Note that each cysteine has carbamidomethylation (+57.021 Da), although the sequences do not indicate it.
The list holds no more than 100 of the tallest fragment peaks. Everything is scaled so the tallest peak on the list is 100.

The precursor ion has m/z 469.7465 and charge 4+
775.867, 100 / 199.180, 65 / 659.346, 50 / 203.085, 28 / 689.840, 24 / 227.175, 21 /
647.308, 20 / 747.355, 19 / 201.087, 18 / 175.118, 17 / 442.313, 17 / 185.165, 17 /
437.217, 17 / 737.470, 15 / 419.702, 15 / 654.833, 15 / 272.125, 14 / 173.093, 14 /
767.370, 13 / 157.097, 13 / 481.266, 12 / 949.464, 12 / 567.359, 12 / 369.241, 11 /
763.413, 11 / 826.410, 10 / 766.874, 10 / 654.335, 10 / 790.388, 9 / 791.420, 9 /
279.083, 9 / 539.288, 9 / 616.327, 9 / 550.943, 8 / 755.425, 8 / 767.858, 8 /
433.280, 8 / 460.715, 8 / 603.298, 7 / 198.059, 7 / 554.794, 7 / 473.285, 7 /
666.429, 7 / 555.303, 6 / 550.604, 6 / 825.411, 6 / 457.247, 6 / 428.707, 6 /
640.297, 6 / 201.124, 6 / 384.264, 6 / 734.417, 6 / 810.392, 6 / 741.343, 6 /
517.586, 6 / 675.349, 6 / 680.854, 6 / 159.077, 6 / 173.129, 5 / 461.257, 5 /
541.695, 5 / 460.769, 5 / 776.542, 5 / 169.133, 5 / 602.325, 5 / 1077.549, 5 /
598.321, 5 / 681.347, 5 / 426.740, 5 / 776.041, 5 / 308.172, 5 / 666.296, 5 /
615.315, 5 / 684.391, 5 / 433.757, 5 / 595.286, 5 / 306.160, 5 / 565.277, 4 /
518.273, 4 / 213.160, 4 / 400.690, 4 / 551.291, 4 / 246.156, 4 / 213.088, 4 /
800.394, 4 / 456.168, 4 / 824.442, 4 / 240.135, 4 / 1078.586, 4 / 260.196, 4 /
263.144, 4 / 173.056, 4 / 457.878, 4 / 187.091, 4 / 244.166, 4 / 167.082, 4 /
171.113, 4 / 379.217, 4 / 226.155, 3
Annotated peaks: 433.28 = y4, 949.46 = y9, 1077.55 = y10, 539.29 = y10++, 654.34 = y12++, 689.84 = y13++, 747.36 = y14++, 775.87 = y15++, 517.59 = y15+++, 825.41 = y16++, 550.60 = y16+++, 227.18 = b2, 659.35 = y6-NH3, 595.29 = y11-NH3++, 766.87 = y15-H2O++, 767.37 = y15-NH3++, 199.18 = a2, 272.13 = VGD internal, 550.94 = y16+++ isotope, 654.83 = y12++ isotope
Match: IIVGDATEKGESQDASKK
Confidence: 90%
Molecular formula: C78H134N22O31
Calculated monoisotopic mass: 1874.9585 Da
Error: -0.9 ppm
Share of listed intensity explained: 41%
Backbone bonds with an ion: 8 of 17
Measured neutral mass: 1874.957 Da

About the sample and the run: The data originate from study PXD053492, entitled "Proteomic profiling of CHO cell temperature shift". The specimen is from Cricetulus griseus. The sample: strain: CHO-K1 (monoclonal antibody producing); material: cells; medium: SFM-II; treatment: temperature shift to 31 °C. Peptides were produced with trypsin as the protease. Note that the data were acquired on Orbitrap Eclipse with HCD fragmentation.